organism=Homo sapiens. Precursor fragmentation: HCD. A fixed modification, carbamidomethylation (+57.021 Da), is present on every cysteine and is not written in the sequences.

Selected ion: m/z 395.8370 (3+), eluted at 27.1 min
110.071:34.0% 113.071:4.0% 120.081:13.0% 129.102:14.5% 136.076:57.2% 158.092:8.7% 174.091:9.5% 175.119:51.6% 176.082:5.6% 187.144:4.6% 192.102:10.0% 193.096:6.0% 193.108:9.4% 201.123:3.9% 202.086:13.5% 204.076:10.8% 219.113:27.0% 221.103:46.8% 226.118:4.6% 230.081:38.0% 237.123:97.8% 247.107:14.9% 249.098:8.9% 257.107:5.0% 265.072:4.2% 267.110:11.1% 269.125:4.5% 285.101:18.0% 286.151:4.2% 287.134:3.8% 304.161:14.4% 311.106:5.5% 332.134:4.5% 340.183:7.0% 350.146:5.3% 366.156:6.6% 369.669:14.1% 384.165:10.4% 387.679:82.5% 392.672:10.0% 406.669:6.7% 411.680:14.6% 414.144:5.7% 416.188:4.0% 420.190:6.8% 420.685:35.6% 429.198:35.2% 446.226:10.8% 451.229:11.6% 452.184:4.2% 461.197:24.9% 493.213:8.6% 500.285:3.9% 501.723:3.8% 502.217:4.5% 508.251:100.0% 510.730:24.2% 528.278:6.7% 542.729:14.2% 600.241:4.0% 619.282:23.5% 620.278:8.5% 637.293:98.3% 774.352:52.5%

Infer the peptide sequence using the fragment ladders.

With m/z 395.8370 and charge 3+, the precursor has a neutral mass of 1184.489 Da.

y series (read from the C-terminus; start 19.018, water plus a proton):
y1 175.119: +156.101 = R
y2 304.161: +129.042 = E
y3 451.229: +147.068 = F
y4 508.251: +57.022 = G
y5 637.293: +129.042 = E
y6 774.352: +137.059 = H
MH+ minus the last y ion: 411.14 = an unresolved gap

These singly charged ions give only part of the sequence: [411.14 Da]HEGFER.

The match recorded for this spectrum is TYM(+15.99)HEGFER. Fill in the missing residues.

The gap of 411.14 is TYM(+15.99), calculated 411.146.
Its calculated mass is 1184.492 Da, and the precursor gives 1184.489.

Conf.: secure, 99%
What each peak is:
175.119	y1
304.161	y2
451.229	y3
226.118	y3(2+)
508.251	y4
637.293	y5
774.352	y6
387.679	y6(2+)
461.197	y7(2+)
542.729	y8(2+)
158.092	y1-NH3
286.151	y2-H2O
287.134	y2-NH3
619.282	y5-H2O
429.198	y7-CH4SO(2+)
510.730	y8-CH4SO(2+)
247.107	b2-H2O
237.123	a2
249.098	int. HE-H2O
257.107	int. M(+15.99)H-CO
267.110	int. HE
285.101	int. M(+15.99)H
311.106	int. YM(+15.99)
414.144	int. M(+15.99)HE
110.071	imm. H
120.081	imm. F
136.076	imm. Y